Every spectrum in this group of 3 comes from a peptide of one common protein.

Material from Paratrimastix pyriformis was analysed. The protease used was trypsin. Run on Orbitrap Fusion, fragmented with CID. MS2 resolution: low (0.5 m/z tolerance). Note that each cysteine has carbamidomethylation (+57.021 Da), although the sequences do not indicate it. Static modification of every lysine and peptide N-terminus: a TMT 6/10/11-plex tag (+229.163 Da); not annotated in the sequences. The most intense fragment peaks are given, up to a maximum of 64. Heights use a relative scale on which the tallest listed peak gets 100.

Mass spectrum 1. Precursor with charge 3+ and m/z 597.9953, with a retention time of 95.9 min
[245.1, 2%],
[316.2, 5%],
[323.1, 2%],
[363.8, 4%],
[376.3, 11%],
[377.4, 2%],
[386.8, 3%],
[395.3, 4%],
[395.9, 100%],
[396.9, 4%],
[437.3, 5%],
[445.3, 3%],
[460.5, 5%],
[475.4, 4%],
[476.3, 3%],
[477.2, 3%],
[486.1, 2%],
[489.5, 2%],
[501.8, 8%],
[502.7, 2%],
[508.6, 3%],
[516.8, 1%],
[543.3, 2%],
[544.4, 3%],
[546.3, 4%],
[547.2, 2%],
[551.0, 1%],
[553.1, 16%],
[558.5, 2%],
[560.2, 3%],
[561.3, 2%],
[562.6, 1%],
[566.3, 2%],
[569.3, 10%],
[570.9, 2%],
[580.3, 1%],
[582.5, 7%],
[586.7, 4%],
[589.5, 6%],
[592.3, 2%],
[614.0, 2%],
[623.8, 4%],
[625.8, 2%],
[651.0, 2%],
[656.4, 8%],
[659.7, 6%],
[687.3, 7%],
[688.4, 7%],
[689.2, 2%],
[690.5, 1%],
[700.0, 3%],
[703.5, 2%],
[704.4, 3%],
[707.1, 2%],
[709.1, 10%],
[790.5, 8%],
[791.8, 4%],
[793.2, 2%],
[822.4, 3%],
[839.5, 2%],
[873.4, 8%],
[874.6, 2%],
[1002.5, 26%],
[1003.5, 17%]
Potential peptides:
#1 SQEIWEPM(ox)AVK, 0.99
Fragment assignments: 376.3 (y1), 377.4 (y1 isotope), 395.9 (y5(2+)), 437.3 (b5(2+)), 445.3 (b2), 460.5 (y6(2+)), 475.4 (y2), 501.8 (b6(2+)), 553.1 (y7(2+)), 623.8 (b8(2+)), 687.3 (b4), 709.1 (b10(2+)), 790.5 (y5), 873.4 (b5), 1002.5 (b6), 1003.5 (b6 isotope)

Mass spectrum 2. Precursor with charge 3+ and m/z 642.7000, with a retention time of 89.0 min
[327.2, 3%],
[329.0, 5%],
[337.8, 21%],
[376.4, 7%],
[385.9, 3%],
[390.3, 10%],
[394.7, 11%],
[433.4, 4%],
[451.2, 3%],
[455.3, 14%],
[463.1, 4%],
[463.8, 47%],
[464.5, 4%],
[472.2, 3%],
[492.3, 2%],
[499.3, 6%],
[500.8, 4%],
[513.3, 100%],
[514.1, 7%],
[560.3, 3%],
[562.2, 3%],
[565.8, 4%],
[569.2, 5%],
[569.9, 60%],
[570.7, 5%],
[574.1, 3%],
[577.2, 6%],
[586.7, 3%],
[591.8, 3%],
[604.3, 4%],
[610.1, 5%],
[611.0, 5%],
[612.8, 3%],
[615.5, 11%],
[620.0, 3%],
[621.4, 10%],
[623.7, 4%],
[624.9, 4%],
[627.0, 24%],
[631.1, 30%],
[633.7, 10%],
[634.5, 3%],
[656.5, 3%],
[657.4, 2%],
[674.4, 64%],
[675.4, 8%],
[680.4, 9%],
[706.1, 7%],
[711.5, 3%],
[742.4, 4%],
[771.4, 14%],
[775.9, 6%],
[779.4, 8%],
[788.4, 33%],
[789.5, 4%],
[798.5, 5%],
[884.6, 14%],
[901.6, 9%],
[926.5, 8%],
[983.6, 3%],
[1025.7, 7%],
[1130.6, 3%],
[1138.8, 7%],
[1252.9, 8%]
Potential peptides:
#1 GPAPQVM(ox)VLNPNSK, 0.99
Fragment assignments: 337.8 (y4(2+)), 376.4 (y1), 390.3 (b6(2+)), 394.7 (y5(2+)), 455.3 (b3), 463.8 (b7(2+)), 500.8 (y7(2+)), 513.3 (b8(2+)), 569.9 (b9(2+)), 627.0 (b10(2+)), 656.5 (y4-H2O), 674.4 (y4), 680.4 (b5), 771.4 (y5-NH3), 779.4 (b6), 788.4 (y5), 789.5 (y5 isotope), 884.6 (y6-NH3), 901.6 (y6), 926.5 (b7), 1025.7 (b8), 1138.8 (b9), 1252.9 (b10)

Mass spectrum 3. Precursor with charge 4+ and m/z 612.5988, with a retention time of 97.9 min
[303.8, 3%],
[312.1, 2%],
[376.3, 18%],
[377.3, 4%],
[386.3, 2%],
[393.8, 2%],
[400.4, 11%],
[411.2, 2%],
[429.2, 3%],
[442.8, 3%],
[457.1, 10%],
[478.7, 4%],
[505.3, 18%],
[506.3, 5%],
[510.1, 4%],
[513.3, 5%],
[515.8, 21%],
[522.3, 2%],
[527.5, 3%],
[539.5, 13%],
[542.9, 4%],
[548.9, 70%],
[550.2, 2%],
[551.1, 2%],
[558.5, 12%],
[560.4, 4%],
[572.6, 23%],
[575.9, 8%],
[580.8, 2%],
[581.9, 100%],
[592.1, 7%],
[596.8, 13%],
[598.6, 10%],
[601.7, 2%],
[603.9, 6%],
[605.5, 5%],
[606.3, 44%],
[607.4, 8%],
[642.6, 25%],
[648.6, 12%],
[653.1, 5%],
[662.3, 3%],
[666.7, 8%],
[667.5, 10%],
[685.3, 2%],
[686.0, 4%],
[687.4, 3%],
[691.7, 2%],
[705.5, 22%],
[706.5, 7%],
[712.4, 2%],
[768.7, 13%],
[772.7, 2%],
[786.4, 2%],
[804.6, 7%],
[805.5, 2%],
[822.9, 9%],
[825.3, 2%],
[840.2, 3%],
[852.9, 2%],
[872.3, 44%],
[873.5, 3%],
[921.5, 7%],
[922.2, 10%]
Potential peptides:
#1 AM(ox)VDHILAVHPDVVVTEK, 0.99
Fragment assignments: 376.3 (y1), 377.3 (y1 isotope), 400.4 (b5(2+)), 457.1 (b6(2+)), 505.3 (y2), 506.3 (y2 isotope), 515.8 (b12(3+)), 548.9 (b8(2+) or b13(3+)), 558.5 (y8(2+)), 581.9 (b14(3+)), 598.6 (b9(2+)), 606.3 (y3), 607.4 (y3 isotope), 648.6 (b16(3+)), 662.3 (b4), 705.5 (y4), 706.5 (y4 isotope), 768.7 (y12(2+)), 804.6 (y5), 805.5 (y5 isotope), 822.9 (b13(2+)), 872.3 (b14(2+)), 921.5 (b15(2+))

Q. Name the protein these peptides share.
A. T-complex protein 1 subunit gamma (PAPYR_254, A0ABQ8UV95).

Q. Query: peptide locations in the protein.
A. GPAPQVMVLNPNSK (4-17), AMVDHILAVHPDVVVTEK (288-305), SQEIWEPMAVK (507-517).

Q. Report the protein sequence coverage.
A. Coverage by residue: 43 of 564 (8%).